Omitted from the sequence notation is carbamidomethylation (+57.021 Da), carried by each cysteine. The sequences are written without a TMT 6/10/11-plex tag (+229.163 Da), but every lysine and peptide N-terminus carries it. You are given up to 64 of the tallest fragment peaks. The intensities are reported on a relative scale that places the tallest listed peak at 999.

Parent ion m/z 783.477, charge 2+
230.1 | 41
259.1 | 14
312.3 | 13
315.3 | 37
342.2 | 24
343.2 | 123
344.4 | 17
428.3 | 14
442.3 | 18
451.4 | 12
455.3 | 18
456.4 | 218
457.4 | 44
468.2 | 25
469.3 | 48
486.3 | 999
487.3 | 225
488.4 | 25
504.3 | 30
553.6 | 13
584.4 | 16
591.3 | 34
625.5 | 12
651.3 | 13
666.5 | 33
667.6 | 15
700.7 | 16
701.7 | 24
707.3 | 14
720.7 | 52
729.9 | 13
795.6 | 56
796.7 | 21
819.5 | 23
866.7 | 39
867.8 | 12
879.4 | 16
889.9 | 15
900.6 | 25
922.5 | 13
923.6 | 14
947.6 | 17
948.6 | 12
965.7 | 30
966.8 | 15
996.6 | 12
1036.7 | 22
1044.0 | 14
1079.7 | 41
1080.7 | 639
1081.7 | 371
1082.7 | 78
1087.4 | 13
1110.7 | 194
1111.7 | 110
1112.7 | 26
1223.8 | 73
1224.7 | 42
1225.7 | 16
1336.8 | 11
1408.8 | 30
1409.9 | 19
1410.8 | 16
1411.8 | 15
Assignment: ILPIEAVDPLTR (99%)
PTMs: only the fixed ones
Share of listed intensity explained: 79%
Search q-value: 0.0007
Neutral mass: 1564.939 Da
Annotated peaks: y4 = 486.3 | b8 = 1080.7 | b8 isotope = 1081.7 | y4 isotope = 487.3 | b2 = 456.4 | y10 = 1110.7 | b1 = 343.2 | y10 isotope = 1111.7 | y11 = 1223.8 | b5 = 795.6 | y4-NH3 = 469.3 | b2 isotope = 457.4 | y11 isotope = 1224.7 | b6 = 866.7 | a1 = 315.3 | b4 = 666.5 | b7 = 965.7 | y8 = 900.6 | b5 isotope = 796.7 | b4 isotope = 667.6 | b7 isotope = 966.8 | b6 isotope = 867.8

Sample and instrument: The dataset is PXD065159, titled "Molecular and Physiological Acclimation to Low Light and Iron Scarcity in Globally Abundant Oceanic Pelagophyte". In terms of species, the sample is from Pelagomonas calceolata. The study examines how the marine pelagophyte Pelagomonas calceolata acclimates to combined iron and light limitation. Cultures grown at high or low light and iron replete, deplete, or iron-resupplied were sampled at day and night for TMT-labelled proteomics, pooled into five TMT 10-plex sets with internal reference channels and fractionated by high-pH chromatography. Proteolytic enzyme: trypsin. The mass spectrometer used was LTQ Orbitrap Velos, with CID as the fragmentation method. Fragments were measured at unit resolution, so match them within 0.5 m/z.